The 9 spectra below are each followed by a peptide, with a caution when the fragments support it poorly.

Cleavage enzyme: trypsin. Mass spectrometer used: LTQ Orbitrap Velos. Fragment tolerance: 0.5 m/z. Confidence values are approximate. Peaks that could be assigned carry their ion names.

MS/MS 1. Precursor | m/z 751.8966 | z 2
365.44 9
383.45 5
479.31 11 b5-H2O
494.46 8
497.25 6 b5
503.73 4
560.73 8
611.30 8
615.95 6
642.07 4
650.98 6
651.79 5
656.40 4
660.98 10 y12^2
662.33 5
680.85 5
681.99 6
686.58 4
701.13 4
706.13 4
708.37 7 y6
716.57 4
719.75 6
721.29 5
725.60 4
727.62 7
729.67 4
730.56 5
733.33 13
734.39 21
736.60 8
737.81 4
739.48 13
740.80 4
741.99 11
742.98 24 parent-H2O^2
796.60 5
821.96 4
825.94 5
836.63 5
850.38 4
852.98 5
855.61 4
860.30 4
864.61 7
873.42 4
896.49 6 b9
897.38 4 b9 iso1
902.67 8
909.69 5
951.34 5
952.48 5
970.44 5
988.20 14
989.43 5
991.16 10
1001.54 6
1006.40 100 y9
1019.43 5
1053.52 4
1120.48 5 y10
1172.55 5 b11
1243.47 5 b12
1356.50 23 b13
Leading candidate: [Gln->pyro-Glu]-QAVTNPSNTLYAIK (0.99)
Calculated monoisotopic mass: 1501.7777 Da
Matched intensity: 39%

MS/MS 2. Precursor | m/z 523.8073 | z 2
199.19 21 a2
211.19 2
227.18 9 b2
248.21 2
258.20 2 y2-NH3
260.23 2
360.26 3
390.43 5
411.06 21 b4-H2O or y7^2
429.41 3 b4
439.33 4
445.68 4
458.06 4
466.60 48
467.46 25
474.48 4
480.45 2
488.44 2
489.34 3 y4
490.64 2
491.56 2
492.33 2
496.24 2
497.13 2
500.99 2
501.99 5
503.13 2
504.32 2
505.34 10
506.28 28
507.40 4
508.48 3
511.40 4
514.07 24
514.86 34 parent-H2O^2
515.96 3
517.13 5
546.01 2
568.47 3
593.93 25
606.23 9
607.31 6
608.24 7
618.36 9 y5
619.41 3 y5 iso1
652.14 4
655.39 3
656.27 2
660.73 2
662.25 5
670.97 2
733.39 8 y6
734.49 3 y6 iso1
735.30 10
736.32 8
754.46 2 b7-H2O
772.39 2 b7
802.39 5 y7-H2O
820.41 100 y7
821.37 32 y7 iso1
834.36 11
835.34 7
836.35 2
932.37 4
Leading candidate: LISDETIKK (0.99)
Calculated monoisotopic mass: 1045.6019 Da
Matched intensity: 44%

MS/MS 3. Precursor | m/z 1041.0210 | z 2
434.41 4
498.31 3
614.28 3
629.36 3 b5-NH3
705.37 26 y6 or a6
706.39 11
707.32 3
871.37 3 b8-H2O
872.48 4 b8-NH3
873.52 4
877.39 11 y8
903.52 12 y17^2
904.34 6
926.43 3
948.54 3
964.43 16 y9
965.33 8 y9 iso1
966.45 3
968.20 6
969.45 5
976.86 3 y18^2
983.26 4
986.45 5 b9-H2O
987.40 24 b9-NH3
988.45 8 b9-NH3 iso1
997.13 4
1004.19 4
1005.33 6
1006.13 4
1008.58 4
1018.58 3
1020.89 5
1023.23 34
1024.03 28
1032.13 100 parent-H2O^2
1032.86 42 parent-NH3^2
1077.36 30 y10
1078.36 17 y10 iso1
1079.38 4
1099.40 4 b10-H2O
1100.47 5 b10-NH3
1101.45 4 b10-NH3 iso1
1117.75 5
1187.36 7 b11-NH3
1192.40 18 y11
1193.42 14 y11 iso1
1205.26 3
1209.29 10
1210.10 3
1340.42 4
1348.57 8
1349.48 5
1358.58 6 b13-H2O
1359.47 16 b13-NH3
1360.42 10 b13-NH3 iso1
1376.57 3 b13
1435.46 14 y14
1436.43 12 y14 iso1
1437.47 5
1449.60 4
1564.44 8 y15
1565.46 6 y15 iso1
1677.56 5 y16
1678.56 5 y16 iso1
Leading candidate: QFKLESGVDLSGDSLAMQR (0.50); else QFKIESGVDLSGDSLAMQR (0.50)

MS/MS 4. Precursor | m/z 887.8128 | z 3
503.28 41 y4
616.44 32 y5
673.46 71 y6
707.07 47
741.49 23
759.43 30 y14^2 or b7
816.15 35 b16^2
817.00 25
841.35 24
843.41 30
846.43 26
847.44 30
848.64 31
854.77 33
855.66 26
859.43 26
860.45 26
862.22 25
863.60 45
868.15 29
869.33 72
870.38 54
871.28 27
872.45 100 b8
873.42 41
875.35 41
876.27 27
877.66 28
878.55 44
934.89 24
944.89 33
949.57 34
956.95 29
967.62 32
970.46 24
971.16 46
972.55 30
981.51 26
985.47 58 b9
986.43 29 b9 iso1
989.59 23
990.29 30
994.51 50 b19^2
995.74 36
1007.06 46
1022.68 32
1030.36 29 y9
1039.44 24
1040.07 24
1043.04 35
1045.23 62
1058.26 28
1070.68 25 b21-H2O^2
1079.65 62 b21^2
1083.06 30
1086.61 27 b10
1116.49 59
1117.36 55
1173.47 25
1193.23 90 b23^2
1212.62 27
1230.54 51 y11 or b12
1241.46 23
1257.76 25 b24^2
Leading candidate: SMLQDIAILTGSTVISDEIGLNLEK at M+1 (0.75); else AM[Oxidation]LQDLAILTGSTVISDEIGLNIEK at M+1 (0.15)

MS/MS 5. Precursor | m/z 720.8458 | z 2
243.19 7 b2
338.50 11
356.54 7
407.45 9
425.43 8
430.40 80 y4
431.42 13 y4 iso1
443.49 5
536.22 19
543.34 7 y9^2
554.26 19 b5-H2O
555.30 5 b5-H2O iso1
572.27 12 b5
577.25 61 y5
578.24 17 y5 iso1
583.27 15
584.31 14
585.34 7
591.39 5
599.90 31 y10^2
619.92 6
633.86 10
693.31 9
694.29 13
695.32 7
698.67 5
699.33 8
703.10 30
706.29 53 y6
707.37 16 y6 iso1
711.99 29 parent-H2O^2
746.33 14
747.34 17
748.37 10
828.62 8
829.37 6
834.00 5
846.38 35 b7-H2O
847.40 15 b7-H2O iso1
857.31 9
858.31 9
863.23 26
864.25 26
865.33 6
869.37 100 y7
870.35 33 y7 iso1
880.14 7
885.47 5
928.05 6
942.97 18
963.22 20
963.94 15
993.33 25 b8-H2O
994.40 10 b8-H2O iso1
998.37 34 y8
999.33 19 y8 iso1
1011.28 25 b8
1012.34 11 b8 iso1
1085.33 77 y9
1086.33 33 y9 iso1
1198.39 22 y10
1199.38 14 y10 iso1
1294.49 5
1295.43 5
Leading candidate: ELLSEYEFPGEK (0.99)
Calculated monoisotopic mass: 1439.6820 Da
Matched intensity: 66%

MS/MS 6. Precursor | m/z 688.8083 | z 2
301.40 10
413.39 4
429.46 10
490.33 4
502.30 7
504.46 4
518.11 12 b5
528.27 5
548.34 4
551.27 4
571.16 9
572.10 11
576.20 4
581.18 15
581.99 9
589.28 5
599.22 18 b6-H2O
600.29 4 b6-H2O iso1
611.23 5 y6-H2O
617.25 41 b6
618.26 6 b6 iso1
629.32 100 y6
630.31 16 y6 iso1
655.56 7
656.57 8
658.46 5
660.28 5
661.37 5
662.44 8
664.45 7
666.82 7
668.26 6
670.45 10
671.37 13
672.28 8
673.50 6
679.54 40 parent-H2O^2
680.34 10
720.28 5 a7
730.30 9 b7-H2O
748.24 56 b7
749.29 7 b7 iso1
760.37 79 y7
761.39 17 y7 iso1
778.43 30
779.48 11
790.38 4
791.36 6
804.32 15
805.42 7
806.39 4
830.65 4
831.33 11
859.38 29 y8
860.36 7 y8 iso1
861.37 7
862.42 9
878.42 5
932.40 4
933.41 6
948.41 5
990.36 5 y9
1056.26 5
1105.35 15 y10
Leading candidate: DGVDMVMPGDNVK (0.85)
Calculated monoisotopic mass: 1375.6112 Da
Matched intensity: 58%

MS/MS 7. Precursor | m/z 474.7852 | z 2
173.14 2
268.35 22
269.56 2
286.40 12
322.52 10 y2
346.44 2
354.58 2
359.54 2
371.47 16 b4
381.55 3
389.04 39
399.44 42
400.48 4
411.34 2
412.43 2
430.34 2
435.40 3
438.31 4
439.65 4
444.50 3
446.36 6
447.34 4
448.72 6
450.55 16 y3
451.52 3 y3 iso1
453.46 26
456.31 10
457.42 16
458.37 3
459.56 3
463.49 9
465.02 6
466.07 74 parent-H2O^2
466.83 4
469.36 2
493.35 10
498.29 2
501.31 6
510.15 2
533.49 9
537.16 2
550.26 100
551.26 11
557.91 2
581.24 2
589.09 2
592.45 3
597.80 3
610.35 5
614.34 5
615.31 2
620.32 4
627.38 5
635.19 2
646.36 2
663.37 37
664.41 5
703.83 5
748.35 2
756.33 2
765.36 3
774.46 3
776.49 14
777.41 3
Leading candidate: ISGLKKM[Oxidation]R (0.50)

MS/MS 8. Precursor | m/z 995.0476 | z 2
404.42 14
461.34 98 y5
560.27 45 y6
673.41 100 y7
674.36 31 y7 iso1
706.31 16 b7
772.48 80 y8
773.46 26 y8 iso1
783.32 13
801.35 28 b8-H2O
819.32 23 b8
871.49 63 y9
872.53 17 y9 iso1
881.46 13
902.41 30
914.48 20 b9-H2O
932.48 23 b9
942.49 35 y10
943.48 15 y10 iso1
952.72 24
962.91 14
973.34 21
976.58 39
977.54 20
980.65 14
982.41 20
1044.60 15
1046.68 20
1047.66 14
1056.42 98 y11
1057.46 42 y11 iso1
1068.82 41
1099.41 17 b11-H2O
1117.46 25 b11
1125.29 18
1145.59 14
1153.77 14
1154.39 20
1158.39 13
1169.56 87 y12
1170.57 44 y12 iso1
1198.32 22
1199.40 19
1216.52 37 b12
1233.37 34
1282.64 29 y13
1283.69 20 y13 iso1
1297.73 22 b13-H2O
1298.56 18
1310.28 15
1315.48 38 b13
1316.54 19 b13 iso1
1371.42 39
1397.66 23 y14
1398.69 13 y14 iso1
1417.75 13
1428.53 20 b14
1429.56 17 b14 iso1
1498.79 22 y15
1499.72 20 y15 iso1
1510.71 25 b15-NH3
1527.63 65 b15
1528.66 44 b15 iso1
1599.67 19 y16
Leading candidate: MSGLTTDILNAVVLVGAGTR at M+1 (0.90)
Calculated monoisotopic mass: 1987.0772 Da
Matched intensity: 71%

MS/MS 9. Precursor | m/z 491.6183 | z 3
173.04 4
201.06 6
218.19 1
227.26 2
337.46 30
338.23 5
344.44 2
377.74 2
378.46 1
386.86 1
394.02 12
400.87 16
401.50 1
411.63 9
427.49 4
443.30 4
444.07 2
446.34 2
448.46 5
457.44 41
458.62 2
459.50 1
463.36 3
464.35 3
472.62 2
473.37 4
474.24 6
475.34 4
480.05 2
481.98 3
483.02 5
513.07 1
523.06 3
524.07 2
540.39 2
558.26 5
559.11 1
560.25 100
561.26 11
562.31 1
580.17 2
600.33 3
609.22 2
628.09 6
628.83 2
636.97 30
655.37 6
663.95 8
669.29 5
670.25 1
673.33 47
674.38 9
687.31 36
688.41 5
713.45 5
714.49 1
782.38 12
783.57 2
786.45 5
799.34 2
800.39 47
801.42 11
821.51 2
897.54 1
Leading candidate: no reliable match